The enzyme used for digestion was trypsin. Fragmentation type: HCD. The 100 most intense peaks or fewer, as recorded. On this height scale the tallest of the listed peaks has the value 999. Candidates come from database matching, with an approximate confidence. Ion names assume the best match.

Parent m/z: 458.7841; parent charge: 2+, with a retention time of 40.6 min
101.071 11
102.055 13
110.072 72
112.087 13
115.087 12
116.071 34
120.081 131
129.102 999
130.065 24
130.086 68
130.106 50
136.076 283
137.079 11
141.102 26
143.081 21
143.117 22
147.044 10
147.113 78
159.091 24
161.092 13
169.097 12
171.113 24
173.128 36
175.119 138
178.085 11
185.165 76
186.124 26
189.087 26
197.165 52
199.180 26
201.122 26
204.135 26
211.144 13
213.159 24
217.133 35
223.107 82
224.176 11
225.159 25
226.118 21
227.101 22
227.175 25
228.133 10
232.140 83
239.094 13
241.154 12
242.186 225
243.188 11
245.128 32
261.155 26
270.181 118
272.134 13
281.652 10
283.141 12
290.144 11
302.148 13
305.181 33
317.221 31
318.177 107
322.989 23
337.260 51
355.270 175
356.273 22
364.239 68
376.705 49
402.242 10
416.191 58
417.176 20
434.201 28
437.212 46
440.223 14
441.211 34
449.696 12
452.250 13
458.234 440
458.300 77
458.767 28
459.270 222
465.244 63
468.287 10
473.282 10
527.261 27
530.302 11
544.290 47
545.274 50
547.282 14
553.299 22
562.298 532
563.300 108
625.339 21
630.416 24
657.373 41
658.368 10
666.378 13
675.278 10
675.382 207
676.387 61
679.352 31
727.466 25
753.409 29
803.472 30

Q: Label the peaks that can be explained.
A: y1 +K 147.113; y2 +N 261.155; y3 +G 318.177; y4 +F 465.244; y5 +P 562.298; y5++ 281.652; y6 +I 675.382; y7 +K 803.472; y7++ 402.242; b2 +LK 242.186; b3 +I 355.270; y1-H2O 129.102; y1-NH3 130.086; y5-NH3 545.274; b2-H2O 224.176; b2-NH3 225.159; b3-H2O 337.260; int. PFG 302.148; int. PFGN 416.191; imm(F) 120.081; y1-H2O isotope 130.106; b2 isotope 243.188; b3 isotope 356.273; y5 isotope 563.300; y6 isotope 676.387

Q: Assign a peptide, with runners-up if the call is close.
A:
- LKIPFGNK | 0.99

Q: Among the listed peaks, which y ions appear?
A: y1, y2, y3, y4, y5, y6 and y7.